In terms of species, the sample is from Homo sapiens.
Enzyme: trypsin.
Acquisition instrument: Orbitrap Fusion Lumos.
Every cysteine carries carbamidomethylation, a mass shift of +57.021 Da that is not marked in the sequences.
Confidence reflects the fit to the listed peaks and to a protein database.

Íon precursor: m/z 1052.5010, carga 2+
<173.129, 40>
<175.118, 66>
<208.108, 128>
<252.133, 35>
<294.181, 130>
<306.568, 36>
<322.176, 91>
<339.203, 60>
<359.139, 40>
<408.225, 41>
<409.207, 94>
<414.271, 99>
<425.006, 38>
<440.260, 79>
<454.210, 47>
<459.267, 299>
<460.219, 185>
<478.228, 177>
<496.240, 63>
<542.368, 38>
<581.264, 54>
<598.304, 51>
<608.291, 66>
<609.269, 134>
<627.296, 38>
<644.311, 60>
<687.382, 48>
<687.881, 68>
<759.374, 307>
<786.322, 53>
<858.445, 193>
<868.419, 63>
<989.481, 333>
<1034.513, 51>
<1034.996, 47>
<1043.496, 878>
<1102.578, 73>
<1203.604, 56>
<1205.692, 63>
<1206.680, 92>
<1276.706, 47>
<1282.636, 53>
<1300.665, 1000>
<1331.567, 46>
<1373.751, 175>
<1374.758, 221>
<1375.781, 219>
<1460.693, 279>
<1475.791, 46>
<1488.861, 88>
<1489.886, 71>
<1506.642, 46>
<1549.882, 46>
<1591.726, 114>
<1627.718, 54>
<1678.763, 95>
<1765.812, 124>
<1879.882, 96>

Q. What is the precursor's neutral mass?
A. 2102.987 Da, from (m/z − 1.00728) × 2.

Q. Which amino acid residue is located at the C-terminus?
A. R, that is, arginine.

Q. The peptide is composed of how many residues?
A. Residue count: 19.

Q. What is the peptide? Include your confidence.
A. QPLSSMCPTIMVGQDGQVR (99%)

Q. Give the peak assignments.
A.
mz,ion
175.118,y1
208.108,b2-H2O
322.176,b3-NH3
339.203,b3
359.139,int CPT
408.225,b4-H2O
409.207,b4-NH3
459.267,y4
496.240,b5-NH3
644.311,b6
759.374,y7
786.322,b7-H2O
858.445,y8
989.481,y9
1043.496,parent-H2O^2
1102.578,y10
1203.604,y11
1282.636,y12-H2O
1300.665,y12
1460.693,y13
1591.726,y14
1627.718,b15-H2O
1678.763,y15
1765.812,y16

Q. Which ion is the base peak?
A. That's y12 at m/z 1300.665, in other words the last 12 residues (PTIMVGQDGQVR), charge 1+.

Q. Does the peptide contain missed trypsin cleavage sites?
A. No, none.

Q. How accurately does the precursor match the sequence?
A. Calculation gives m/z 1052.5028, hence an error of -1.7 ppm.

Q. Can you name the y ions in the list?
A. y1, y4, y7, y8, y9, y10, y11, y12, y13, y14, y15 and y16.